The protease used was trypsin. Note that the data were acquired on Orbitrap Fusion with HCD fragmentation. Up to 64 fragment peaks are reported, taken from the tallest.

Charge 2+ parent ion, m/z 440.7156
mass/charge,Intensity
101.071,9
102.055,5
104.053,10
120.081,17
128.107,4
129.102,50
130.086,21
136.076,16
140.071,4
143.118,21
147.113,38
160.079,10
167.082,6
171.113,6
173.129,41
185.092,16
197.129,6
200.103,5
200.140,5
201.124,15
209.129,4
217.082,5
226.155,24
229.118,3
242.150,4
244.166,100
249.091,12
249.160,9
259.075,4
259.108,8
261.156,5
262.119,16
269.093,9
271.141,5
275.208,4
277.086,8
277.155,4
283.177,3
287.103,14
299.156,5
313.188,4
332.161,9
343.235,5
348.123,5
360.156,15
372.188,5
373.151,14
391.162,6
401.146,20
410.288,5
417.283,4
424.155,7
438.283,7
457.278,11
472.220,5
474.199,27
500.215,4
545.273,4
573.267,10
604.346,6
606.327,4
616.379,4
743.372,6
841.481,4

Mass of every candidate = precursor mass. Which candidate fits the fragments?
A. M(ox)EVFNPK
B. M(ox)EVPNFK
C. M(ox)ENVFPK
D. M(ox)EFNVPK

Choice D (M(ox)EFNVPK).

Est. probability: 99%
Fragment ions: {"immonium E": 102.055, "immonium M": 104.053, "immonium F": 120.081, "y1-H2O": 129.102, "y1-NH3": 130.086, "y1": 147.113, "y2-H2O": 226.155, "y2": 244.166, "a2": 249.091, "b2-H2O": 259.075, "b2": 277.086, "y3": 343.235, "b3-CH4SO": 360.156, "EFN-H2O internal": 373.151, "EFN internal": 391.162, "b3": 424.155, "y4": 457.278, "b4-CH4SO": 474.199, "b5-CH4SO": 573.267, "y5": 604.346}